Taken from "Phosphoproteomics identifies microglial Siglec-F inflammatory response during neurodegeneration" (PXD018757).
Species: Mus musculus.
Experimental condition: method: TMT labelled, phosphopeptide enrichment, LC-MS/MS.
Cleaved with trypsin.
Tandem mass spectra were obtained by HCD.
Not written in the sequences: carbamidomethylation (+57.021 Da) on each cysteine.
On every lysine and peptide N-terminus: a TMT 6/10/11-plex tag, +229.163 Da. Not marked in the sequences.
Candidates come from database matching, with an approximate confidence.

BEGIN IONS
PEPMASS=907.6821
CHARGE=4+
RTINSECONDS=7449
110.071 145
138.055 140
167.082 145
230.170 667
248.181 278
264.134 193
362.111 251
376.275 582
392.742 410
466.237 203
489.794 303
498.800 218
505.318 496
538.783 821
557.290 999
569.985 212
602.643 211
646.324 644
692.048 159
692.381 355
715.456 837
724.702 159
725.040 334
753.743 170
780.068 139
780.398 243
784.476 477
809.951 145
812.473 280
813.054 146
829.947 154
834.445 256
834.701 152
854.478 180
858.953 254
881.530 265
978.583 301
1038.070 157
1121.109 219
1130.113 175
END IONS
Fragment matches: whole tag 230.170, internal PS[Phospho]P 362.111, y1 376.275, y5-H3PO4²⁺ 392.742, b6²⁺ 466.237, y7-H3PO4²⁺ 489.794, y2 505.318, y7²⁺ 538.783, b8-H3PO4²⁺ 557.290, b4 646.324, y4 715.456, y5-H3PO4 784.476, y6-H3PO4 881.530, y7-H3PO4 978.583
Sequences that fit:
  DVSDERLS[Phospho]PAKSPSLS[Phospho]PS[Phospho]PPS[Phospho]PIEK	speculative
  DVSDERLS[Phospho]PAKS[Phospho]PSLSPS[Phospho]PPS[Phospho]PIEK	speculative
  DVSDERLS[Phospho]PAKS[Phospho]PSLS[Phospho]PSPPS[Phospho]PIEK	speculative
  DVSDERLS[Phospho]PAKSPS[Phospho]LSPS[Phospho]PPS[Phospho]PIEK	speculative
The site of the modification is ambiguous.